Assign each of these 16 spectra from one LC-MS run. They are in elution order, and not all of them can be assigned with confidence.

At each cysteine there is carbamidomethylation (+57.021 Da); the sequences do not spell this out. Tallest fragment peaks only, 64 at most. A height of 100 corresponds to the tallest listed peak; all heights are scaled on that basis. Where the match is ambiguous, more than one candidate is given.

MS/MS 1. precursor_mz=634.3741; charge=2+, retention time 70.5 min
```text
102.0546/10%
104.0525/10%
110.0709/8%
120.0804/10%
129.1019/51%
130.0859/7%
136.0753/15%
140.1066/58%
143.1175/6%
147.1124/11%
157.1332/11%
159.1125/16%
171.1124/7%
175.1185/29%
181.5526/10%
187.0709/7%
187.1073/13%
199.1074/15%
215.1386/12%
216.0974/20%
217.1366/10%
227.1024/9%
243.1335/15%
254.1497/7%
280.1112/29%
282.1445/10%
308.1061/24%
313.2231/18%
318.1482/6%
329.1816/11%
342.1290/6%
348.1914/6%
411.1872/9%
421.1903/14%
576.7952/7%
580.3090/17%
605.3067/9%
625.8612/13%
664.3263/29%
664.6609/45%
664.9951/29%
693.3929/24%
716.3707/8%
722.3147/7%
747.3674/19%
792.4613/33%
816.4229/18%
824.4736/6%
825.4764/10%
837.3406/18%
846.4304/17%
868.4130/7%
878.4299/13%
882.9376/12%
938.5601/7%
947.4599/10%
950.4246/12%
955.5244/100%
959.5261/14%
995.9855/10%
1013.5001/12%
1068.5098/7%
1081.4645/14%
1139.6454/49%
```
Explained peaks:
y1: 175.1185
y4: 580.3090
y5: 693.3929
y6: 792.4613
y7: 955.5244
y8: 1139.6454
b2: 313.2231
y4-17^2: 282.1445
parent-17^2: 625.8612
E immonium: 102.0546
Y immonium: 136.0753
Best hit: KK(prop)YVIYIER - strong
Calculated mass: 1266.7336 Da
Residues whose order the peaks leave open: Y6-E8

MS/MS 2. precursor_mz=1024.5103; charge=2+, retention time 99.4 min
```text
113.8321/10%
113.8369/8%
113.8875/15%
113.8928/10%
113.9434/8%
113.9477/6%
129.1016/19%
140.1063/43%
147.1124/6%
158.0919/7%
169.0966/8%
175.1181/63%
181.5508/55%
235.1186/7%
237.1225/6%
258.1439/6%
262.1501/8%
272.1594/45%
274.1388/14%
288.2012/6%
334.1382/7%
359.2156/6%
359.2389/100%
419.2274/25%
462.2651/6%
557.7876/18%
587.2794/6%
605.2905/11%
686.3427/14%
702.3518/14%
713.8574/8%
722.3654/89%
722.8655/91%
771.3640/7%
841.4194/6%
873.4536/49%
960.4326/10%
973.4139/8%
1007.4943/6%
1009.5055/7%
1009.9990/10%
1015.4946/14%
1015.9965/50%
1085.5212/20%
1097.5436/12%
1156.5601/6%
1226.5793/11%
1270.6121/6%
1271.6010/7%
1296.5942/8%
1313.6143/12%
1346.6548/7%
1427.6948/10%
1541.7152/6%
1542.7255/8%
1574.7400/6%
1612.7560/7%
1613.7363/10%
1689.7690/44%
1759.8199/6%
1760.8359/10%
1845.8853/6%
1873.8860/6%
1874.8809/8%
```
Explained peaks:
y1: 175.1181
y2: 288.2012
y3: 359.2389
y6: 702.3518
y10^2: 557.7876
y13^2: 722.3654
b2: 272.1594
b3: 419.2274
b5: 605.2905
b12: 1346.6548
b14: 1574.7400
b15: 1689.7690
b17: 1873.8860
y1-17: 158.0919
y7-17: 841.4194
y10-17: 1097.5436
y11-17: 1226.5793
y12-17: 1313.6143
y13-17^2: 713.8574
y14-17: 1541.7152
y14-17^2: 771.3640
y15-17: 1612.7560
y16-17: 1759.8199
b5-18: 587.2794
parent-18^2: 1015.4946
parent-17^2: 1015.9965
int FAD: 334.1382
y13^2 13C: 722.8655
y14-17 13C: 1542.7255
y16-17 13C: 1760.8359
b17 13C: 1874.8809
Best hit: SK(prop)FADLSEAANRNNDALR - strong
Calculated mass: 2047.0083 Da
Residues whose order the peaks leave open: S1-K2, A4-D5, L6-E8, A9-R12

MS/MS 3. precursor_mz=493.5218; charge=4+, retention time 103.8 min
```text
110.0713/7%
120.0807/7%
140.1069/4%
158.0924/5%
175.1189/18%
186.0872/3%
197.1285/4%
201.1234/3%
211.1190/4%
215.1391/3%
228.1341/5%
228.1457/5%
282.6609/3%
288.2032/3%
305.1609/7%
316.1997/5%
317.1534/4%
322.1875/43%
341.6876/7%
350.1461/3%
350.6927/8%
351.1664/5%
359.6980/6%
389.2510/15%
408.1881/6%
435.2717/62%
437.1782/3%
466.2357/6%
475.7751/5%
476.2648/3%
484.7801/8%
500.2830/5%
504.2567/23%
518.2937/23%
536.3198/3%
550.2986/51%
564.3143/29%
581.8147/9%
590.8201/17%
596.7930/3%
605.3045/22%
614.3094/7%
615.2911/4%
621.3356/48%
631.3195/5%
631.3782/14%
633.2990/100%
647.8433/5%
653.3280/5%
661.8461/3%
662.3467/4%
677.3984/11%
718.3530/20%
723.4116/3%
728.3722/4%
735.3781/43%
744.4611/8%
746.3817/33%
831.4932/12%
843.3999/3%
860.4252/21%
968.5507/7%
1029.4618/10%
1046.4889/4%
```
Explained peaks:
y1: 175.1189
y2: 288.2032
y3: 389.2510
y4: 518.2937
y5: 631.3782
y6: 744.4611
y7: 831.4932
y8: 968.5507
y8^2: 484.7801
y10^2: 590.8201
y11^2: 647.8433
b2: 322.1875
b3: 435.2717
b4: 564.3143
b4^2: 282.6609
b5: 677.3984
b10^2: 614.3094
y1-17: 158.0924
y4-18: 500.2830
y8-18^2: 475.7751
y8-17^2: 476.2648
y10-18^2: 581.8147
b2-17: 305.1609
b10-18^2: 605.3045
b11-18^2: 661.8461
a4: 536.3198
int TL-18: 197.1285
int SI: 201.1234
int TL: 215.1391
int IN: 228.1341
int PDH: 350.1461
int PDHS: 437.1782
H immonium: 110.0713
b11-18^2 13C: 662.3467
Best hit: K(prop)HLEINPDHSIIETLR - strong
Calculated mass: 1970.0585 Da
Residues whose order the peaks leave open: K1-H2, P7-D8

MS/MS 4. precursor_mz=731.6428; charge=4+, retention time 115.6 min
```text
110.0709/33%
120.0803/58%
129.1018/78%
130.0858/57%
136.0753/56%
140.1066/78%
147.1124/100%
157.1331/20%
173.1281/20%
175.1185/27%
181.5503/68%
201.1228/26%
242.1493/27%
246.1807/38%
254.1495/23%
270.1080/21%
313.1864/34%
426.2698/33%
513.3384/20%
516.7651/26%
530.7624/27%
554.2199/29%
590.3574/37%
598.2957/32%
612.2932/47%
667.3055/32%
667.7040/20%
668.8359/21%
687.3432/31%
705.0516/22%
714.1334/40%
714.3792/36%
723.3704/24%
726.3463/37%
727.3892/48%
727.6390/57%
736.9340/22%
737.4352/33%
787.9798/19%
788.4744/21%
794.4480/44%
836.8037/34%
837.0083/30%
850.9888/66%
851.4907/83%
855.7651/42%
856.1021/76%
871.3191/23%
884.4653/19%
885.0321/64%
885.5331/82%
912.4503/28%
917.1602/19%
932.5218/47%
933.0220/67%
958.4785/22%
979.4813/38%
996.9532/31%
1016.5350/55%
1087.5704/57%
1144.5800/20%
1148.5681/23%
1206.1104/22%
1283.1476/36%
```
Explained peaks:
y1: 147.1124
y2: 246.1807
y5: 513.3384
y12^2: 736.9340
y13^2: 794.4480
y14^2: 850.9888
y15^2: 932.5218
y16^3: 667.7040
b5: 554.2199
b6: 667.3055
b9^2: 530.7624
b10^2: 612.2932
b11^2: 668.8359
b12^2: 726.3463
b19^2: 1206.1104
b21^2: 1283.1476
b21^3: 855.7651
y1-18: 129.1018
y1-17: 130.0858
b3-18: 270.1080
parent-17^4: 727.3892
H immonium: 110.0709
F immonium: 120.0803
Y immonium: 136.0753
parent-17^4 13C: 727.6390
y12^2 13C: 737.4352
y14^2 13C: 851.4907
b21^3 13C: 856.1021
y15^2 13C: 933.0220
Best hit: ASEEHLKQHYIDLK(prop)DRPFFPGLVK - very weak

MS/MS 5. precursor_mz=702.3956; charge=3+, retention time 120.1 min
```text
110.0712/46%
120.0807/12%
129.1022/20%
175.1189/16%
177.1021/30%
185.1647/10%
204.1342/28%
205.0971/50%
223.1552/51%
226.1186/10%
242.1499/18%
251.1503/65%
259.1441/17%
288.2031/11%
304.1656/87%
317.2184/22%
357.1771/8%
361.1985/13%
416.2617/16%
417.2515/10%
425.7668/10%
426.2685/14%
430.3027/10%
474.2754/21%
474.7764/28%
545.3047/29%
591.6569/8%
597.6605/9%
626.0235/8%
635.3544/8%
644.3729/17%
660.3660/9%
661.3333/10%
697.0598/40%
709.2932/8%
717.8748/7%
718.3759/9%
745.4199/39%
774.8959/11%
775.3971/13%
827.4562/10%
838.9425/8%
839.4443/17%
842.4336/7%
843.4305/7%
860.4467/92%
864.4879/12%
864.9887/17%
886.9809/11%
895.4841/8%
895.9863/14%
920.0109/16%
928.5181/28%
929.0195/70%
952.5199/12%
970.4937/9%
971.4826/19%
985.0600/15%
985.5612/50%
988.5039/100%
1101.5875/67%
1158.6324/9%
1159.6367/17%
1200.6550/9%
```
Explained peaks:
y2: 204.1342
y3: 317.2184
y4: 430.3027
y10: 1158.6324
b2: 251.1503
b8^2: 474.2754
y1-18: 129.1022
b3-18: 361.1985
a2: 223.1552
H immonium: 110.0712
Best hit: HLQLAIRN(deam)DEELNKLLGK - very weak

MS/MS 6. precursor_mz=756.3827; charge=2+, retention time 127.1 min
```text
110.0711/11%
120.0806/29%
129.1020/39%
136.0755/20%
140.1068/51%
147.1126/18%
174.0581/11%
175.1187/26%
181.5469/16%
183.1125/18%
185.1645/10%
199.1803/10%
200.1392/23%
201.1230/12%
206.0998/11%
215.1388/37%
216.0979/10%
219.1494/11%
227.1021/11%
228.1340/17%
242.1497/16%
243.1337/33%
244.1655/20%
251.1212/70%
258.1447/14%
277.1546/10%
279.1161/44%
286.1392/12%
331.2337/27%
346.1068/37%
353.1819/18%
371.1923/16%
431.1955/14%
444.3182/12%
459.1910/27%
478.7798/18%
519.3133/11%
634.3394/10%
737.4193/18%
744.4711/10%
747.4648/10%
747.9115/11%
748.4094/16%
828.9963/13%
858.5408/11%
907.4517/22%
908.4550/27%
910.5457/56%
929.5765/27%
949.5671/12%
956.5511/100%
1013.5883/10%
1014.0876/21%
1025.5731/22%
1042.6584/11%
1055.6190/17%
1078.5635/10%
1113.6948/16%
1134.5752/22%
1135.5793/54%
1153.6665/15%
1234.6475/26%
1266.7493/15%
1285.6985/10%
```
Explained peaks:
y1: 147.1126
y2: 331.2337
y4: 519.3133
y5: 634.3394
y7: 907.4517
y10: 1134.5752
b2: 279.1161
y1-18: 129.1020
a2: 251.1212
F immonium: 120.0806
Best hit: MFVGGLSWDTSK(prop)K - moderate

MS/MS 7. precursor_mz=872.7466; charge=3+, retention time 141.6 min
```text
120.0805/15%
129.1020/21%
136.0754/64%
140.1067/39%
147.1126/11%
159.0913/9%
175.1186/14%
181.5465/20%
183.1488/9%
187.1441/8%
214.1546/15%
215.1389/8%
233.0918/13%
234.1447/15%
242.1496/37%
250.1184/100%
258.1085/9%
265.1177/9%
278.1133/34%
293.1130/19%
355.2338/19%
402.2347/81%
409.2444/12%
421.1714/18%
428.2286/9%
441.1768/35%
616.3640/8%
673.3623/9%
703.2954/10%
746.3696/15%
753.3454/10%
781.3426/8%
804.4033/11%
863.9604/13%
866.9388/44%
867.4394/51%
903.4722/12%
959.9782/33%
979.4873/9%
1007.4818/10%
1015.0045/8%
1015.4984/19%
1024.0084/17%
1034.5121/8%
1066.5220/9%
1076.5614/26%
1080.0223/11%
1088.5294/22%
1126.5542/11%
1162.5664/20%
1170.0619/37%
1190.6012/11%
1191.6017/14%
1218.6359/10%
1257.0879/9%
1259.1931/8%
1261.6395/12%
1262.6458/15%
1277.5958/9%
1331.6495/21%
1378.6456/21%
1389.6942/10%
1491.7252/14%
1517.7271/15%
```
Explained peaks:
y1: 147.1126
y2: 234.1447
y4: 402.2347
y6: 673.3623
y7: 804.4033
y8: 903.4722
y10: 1162.5664
y11: 1277.5958
y12: 1378.6456
y13: 1491.7252
y13^2: 746.3696
y15^2: 866.9388
y16^2: 959.9782
y17^2: 1024.0084
y18^2: 1088.5294
y19^2: 1170.0619
b2: 278.1133
b3: 441.1768
y1-18: 129.1020
y17-18^2: 1015.0045
y17-17^2: 1015.4984
y18-17^2: 1080.0223
a2: 250.1184
int LT-28: 187.1441
int GK(prop)-28: 214.1546
int LT: 215.1389
int GK(prop): 242.1496
int EQ: 258.1085
int YE-28: 265.1177
int YE: 293.1130
int GK(prop)L: 355.2338
int YEQ: 421.1714
int WGK(prop): 428.2286
Y immonium: 136.0754
W immonium: 159.0913
y15^2 13C: 867.4394
Best hit: NYYEQWGK(prop)LTDCVVMRDPASK - strong
Calculated mass: 2615.2148 Da
Residues whose order the peaks leave open: N1-Y2, G7-K8, C12-V13, R16-D17, P18-A19

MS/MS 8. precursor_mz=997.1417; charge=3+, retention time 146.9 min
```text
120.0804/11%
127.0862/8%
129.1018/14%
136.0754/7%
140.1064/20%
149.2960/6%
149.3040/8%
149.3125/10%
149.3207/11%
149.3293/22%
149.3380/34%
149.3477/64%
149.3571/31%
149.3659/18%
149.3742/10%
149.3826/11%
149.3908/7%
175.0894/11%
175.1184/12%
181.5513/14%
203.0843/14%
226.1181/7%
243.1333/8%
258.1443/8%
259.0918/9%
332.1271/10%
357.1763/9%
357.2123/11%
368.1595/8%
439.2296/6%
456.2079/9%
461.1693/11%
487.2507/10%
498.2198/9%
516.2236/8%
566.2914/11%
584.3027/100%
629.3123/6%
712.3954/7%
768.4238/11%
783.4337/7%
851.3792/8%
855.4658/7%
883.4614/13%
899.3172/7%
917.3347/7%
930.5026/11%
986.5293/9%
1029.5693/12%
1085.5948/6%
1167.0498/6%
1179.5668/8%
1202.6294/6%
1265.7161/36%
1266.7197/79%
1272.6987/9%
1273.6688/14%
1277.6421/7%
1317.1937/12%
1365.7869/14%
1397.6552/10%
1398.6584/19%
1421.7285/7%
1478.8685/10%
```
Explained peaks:
y4: 487.2507
y5: 584.3027
y6: 712.3954
y7: 783.4337
y8: 930.5026
y9: 1029.5693
b2: 203.0843
b3: 332.1271
b4: 461.1693
y1-18: 129.1018
y2-17: 258.1443
y5-18: 566.2914
a2: 175.0894
int N(deam)GK(prop): 357.1763
F immonium: 120.0804
Best hit: AMEEMN(deam)GK(prop)DLEGENIEIVFAKPPDQK - very weak or AMEEMNGK(prop)DLEGEN(deam)IEIVFAKPPDQK - very weak

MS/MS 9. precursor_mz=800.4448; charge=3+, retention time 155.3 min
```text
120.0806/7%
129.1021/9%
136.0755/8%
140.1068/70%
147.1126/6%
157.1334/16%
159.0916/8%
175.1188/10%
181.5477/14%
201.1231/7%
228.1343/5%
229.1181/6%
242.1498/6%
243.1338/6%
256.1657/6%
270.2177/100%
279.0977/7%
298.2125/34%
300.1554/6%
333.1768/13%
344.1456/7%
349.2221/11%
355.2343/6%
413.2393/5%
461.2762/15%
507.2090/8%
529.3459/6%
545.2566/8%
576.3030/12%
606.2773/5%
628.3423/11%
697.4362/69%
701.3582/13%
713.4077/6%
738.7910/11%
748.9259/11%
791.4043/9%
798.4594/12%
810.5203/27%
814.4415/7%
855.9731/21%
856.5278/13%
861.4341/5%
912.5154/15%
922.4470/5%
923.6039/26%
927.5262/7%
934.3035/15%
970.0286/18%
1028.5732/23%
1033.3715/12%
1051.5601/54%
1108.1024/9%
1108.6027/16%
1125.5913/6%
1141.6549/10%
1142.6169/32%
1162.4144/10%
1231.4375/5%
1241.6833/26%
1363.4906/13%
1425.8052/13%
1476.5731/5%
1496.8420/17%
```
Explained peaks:
y1: 147.1126
y3: 333.1768
y5: 545.2566
y6: 701.3582
y7: 814.4415
y8: 927.5262
y9: 1028.5732
y10: 1142.6169
y11: 1241.6833
y12: 1425.8052
y12^2: 713.4077
y13: 1496.8420
y13^2: 748.9259
y14^2: 798.4594
y15^2: 855.9731
y16^2: 912.5154
y17^2: 970.0286
y18^2: 1051.5601
y19^2: 1108.1024
b2: 298.2125
b3: 461.2762
b4: 576.3030
y1-18: 129.1021
y10-17: 1125.5913
a1: 157.1334
a2: 270.2177
int DI-28: 201.1231
int DI: 229.1181
int AK(prop): 256.1657
int YD: 279.0977
int DID: 344.1456
int VAK(prop): 355.2343
int YDID: 507.2090
Y immonium: 136.0755
y19^2 13C: 1108.6027
Best hit: K(prop)LYDIDVAK(prop)VNTLIRPDGEK - strong
Calculated mass: 2398.3108 Da
Residues whose order the peaks leave open: P16-D17, G18-E19

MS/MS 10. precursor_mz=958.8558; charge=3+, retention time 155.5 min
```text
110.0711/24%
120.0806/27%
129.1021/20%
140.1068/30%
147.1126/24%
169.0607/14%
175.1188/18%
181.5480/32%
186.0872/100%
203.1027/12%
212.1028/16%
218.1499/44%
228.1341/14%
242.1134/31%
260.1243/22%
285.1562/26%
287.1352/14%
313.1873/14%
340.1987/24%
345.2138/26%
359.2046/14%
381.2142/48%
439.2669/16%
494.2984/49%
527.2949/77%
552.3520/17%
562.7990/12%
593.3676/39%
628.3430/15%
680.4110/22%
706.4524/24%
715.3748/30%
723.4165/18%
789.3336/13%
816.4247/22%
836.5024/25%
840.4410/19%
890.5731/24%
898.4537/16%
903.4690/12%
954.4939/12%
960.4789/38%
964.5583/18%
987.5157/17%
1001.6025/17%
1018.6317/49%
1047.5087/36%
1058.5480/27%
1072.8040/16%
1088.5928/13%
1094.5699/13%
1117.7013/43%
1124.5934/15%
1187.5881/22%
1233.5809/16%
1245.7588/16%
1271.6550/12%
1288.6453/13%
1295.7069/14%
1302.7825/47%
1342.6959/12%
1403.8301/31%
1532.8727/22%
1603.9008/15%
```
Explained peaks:
y1: 147.1126
y2: 218.1499
y3: 381.2142
y4: 494.2984
y5: 593.3676
y6: 706.4524
y7: 890.5731
y8: 1018.6317
y9: 1117.7013
y10: 1245.7588
y11: 1302.7825
y12: 1403.8301
y13: 1532.8727
y14: 1603.9008
y22^2: 1295.7069
b2: 186.0872
b3: 285.1562
b7: 723.4165
b8: 836.5024
b9: 964.5583
b10: 1124.5934
b10^2: 562.7990
b11: 1271.6550
b12: 1342.6959
y1-18: 129.1021
y6-17^2: 345.2138
y8-17: 1001.6025
b2-17: 169.0607
int PN: 212.1028
int QV: 228.1341
int TGQ: 287.1352
int QK(prop): 313.1873
int PNK: 340.1987
int VPNK: 439.2669
int PNKVI: 552.3520
int PNKVIQ: 680.4110
F immonium: 120.0806
Best hit: ANVPNKVIQCFAETGQVQK(prop)IVLYAK - strong
Calculated mass: 2873.5473 Da
Residues whose order the peaks leave open: A1-N2, P4-V7

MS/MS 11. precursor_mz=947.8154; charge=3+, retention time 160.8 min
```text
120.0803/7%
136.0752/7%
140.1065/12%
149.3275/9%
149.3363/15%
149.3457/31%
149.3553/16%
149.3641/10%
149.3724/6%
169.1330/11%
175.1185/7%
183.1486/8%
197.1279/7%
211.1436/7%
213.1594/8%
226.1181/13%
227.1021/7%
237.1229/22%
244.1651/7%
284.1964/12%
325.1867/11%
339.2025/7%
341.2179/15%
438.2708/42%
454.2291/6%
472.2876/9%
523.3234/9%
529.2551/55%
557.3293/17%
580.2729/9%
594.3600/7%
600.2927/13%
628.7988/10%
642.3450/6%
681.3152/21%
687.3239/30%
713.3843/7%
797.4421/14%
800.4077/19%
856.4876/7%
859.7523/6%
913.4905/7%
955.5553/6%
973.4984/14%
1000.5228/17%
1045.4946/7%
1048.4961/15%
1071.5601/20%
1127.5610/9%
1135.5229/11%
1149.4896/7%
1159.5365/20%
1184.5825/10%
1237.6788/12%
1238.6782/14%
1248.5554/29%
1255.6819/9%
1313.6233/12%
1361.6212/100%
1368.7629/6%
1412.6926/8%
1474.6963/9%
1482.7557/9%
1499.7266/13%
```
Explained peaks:
y1: 175.1185
y4: 529.2551
y5: 600.2927
y6: 687.3239
y7: 800.4077
y8: 913.4905
y9: 1000.5228
y10: 1071.5601
y11: 1255.6819
y12: 1368.7629
y14^2: 797.4421
b10: 1149.4896
b11: 1248.5554
y11-18: 1237.6788
int VPQ: 325.1867
int PQL: 339.2025
int IVPQ: 438.2708
int PQLK(prop): 523.3234
int PQLK(prop)A: 594.3600
Y immonium: 136.0752
y11-18 13C: 1238.6782
Best hit: CDPYAGKEDIVPQLK(prop)ASLLSAPPCR - strong
Calculated mass: 2840.4201 Da
Residues whose order the peaks leave open: C1-I10, P12-Q13, P22-C24

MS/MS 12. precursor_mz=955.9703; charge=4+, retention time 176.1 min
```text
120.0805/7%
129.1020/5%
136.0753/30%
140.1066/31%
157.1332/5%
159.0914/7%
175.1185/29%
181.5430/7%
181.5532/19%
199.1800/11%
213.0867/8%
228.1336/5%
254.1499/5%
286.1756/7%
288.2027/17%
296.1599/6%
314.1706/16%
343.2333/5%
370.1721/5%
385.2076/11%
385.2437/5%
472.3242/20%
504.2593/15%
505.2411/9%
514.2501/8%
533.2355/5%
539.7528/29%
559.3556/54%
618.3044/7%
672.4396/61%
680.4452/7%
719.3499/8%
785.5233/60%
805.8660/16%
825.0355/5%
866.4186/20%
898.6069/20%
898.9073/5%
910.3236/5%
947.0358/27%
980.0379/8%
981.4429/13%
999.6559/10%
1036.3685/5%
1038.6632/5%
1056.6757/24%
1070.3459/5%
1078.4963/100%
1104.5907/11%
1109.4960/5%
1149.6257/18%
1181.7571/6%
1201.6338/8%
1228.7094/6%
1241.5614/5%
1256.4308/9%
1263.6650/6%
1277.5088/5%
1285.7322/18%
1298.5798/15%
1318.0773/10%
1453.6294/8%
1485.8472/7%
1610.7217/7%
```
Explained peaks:
y1: 175.1185
y2: 288.2027
y3: 472.3242
y4: 559.3556
y5: 672.4396
y6: 785.5233
y7: 898.6069
y8: 999.6559
y9: 1056.6757
b2: 314.1706
b3: 385.2076
b4: 514.2501
b8: 1036.3685
b10: 1277.5088
b19^2: 1109.4960
y9-18: 1038.6632
b2-18: 296.1599
b28-17^2: 1453.6294
a1: 157.1332
a2: 286.1756
int LGG: 228.1336
int ISK(prop): 385.2437
F immonium: 120.0805
Best hit: K(prop)EAESCDCLQGFQLTHSLGGGTGSGMGTLLISK(prop)IR - very weak or K(prop)EAESCDCLQGFQLTHSLGGGTGSGMGTLLLSK(prop)IR - very weak or (prop)-KEAESCDCLQGFQLTHSLGGGTGSGMGTLLISK(prop)IR - very weak

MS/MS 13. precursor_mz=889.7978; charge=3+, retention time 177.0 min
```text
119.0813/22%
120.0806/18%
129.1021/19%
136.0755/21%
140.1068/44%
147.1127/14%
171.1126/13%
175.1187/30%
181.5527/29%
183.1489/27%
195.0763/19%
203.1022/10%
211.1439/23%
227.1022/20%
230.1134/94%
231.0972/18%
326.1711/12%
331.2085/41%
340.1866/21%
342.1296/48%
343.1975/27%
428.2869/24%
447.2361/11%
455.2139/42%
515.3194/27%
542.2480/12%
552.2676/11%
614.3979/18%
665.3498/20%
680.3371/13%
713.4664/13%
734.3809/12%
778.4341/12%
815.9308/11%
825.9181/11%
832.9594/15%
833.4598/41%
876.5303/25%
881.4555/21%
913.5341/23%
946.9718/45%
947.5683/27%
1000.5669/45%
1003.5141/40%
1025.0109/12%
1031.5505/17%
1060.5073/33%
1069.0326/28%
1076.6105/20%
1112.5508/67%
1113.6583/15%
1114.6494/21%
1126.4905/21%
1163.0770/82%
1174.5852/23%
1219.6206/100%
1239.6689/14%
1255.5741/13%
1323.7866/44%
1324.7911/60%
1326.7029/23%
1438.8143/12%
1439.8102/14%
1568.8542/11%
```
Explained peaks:
y1: 175.1187
y5: 614.3979
y6: 713.4664
y7: 876.5303
y8: 947.5683
y9: 1076.6105
y10: 1239.6689
y11: 1326.7029
b2: 231.0972
b6: 734.3809
b9: 1060.5073
b3-18: 326.1711
a2: 203.1022
F immonium: 120.0806
Y immonium: 136.0755
Best hit: TEISFRPNDPK(prop)SYEAYVLNIVR - strong
Calculated mass: 2666.3704 Da
Residues whose order the peaks leave open: T1-E2, I3-R6, P7-D9, P10-K11, L18-V21

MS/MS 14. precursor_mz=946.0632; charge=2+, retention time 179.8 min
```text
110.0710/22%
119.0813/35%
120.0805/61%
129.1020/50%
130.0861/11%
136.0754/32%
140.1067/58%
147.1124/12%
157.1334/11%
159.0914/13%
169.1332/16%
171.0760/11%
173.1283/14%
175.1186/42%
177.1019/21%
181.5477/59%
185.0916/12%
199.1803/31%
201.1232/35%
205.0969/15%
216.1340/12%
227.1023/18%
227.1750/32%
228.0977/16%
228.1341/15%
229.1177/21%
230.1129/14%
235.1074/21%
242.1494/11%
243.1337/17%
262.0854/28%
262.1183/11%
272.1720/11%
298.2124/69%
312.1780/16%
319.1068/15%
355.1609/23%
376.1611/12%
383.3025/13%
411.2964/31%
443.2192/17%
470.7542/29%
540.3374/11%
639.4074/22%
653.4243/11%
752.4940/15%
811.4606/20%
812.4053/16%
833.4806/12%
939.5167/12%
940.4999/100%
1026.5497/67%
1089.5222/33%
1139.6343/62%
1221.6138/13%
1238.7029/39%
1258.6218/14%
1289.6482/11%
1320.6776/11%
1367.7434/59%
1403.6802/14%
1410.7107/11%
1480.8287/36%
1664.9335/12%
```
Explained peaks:
y1: 175.1186
y2: 312.1780
y3: 443.2192
y5: 811.4606
y6: 939.5167
y7: 1026.5497
y8: 1139.6343
y9: 1238.7029
y10: 1367.7434
y11: 1480.8287
b2: 227.1750
b3: 298.2124
b4: 411.2964
b6: 653.4243
b7: 752.4940
a2: 199.1803
a4: 383.3025
H immonium: 110.0710
Best hit: LIALLEVLSQK(prop)K(prop)MHR - strong
Calculated mass: 1890.1125 Da
Residues whose order the peaks leave open: none

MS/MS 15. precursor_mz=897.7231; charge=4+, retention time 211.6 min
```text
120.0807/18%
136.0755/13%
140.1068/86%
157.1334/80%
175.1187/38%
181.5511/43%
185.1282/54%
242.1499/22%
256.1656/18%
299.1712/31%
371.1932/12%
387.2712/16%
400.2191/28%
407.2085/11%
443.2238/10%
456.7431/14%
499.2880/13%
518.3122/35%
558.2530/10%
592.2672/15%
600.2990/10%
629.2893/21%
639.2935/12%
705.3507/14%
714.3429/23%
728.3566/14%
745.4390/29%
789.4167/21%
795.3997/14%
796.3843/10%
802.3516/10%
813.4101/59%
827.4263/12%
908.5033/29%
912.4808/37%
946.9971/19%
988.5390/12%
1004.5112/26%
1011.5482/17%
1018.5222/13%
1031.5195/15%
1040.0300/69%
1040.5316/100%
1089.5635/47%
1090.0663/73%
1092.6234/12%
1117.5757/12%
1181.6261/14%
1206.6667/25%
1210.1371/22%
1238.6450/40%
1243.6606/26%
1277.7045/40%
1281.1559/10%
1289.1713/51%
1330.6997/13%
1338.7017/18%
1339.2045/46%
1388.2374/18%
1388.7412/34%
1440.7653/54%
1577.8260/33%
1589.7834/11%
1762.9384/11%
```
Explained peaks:
y1: 175.1187
y3: 387.2712
y4: 518.3122
y6: 745.4390
y7: 908.5033
y8: 1092.6234
y9: 1206.6667
y10: 1277.7045
y11: 1440.7653
y12: 1577.8260
y12^2: 789.4167
y15^2: 946.9971
y16^2: 1004.5112
y17^2: 1040.0300
y18^2: 1089.5635
y19^2: 1181.6261
y20^2: 1210.1371
y21^2: 1238.6450
y22^2: 1289.1713
y23^2: 1338.7017
y24^2: 1388.2374
b2: 185.1282
b3: 256.1656
b4: 371.1932
b7: 600.2990
b8: 714.3429
b9: 813.4101
b10: 912.4808
b11: 1011.5482
y17-17^2: 1031.5195
b9-18: 795.3997
b9-17: 796.3843
a2: 157.1334
int GK(prop): 242.1499
int NK(prop): 299.1712
int TGGK(prop): 400.2191
Y immonium: 136.0755
y17^2 13C: 1040.5316
y18^2 13C: 1090.0663
y23^2 13C: 1339.2045
y24^2 13C: 1388.7412
Best hit: AIADTGANVVVTGGK(prop)VADMALHYANK(prop)YNIMLVR - strong
Calculated mass: 3586.8640 Da
Residues whose order the peaks leave open: A1-I2, T5-A7, M19-L21, N28-I29, L31-V32

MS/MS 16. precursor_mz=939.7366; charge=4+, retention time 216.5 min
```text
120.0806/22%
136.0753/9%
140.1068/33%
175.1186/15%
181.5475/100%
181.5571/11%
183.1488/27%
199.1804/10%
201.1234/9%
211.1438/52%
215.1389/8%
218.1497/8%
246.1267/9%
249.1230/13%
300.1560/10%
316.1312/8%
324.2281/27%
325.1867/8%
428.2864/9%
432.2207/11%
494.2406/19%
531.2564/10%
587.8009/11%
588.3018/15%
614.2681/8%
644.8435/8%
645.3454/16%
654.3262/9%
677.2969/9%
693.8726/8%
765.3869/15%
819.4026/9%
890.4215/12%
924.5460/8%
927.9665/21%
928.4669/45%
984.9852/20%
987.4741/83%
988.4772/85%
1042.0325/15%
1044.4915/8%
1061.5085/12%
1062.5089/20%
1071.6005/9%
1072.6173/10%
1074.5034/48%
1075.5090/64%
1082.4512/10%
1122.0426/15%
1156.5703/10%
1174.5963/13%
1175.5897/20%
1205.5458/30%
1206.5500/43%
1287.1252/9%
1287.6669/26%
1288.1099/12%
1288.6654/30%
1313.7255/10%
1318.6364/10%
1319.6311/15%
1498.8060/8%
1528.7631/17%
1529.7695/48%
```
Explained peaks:
y2: 218.1497
y4: 428.2864
y16^2: 927.9665
y17^2: 984.9852
y25^3: 987.4741
b8: 924.5460
b9: 1071.6005
b11: 1313.7255
y2-17: 201.1234
a2: 199.1804
F immonium: 120.0806
y16^2 13C: 928.4669
Best hit: LLDK(prop)LVGEFLEVTCINPTFICDHPQIMSPLAK picked at isotope +1 - weak

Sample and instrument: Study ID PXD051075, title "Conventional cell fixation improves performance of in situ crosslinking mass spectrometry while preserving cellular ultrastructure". Species in the dataset: Escherichia coli and Homo sapiens. Live, formaldehyde-fixed or fixed+permeabilized A549 cells labeled with 1 mM NHS ester for 30 min, Tris-quenched, formaldehyde reversed by boiling, SP3 cleanup, trypsin digest, C18 ZipTip; nanoLC C18 50 cm, Orbitrap Eclipse DDA stepped HCD. Conditions of this sample: strain: A549; material: cells; treatment: 4% formaldehyde fixation; dose: 1 mM labeling reagent; time: 30 min labeling; medium: Ham's F-12K with 10% FBS. enzyme=trypsin. Fragmentation by HCD; spectra measured on Orbitrap Eclipse.